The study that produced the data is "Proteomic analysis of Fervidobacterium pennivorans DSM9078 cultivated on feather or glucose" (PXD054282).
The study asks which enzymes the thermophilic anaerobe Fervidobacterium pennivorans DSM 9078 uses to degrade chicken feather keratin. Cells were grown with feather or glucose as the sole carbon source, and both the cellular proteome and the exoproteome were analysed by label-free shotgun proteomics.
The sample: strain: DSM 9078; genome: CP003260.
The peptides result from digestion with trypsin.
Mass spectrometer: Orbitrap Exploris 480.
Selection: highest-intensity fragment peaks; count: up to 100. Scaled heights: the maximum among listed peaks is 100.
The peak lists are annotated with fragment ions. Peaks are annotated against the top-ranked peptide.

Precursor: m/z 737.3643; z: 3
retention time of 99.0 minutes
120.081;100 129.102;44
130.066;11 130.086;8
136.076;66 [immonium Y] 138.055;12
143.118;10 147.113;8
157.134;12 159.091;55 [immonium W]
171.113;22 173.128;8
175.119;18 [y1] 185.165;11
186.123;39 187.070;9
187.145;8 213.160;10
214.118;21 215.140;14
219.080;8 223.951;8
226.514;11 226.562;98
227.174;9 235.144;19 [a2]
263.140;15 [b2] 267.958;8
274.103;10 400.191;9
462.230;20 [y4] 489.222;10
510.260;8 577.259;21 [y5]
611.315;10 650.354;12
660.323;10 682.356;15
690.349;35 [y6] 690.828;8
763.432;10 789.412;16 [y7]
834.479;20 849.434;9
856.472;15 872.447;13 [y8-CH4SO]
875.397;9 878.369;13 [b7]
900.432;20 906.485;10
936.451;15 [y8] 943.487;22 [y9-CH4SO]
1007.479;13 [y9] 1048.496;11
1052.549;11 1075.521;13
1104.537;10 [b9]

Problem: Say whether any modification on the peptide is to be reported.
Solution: Yes. Mods: oxidation on M12.

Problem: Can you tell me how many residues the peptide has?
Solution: 19 residues long.

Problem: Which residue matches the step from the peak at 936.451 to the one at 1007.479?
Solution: They sit 71.028 apart, and that matches alanine (A) (residue mass 71.037).

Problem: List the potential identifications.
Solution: VYEWGNELLVAM[+15.9949]VIDATDR
Confidence: 99%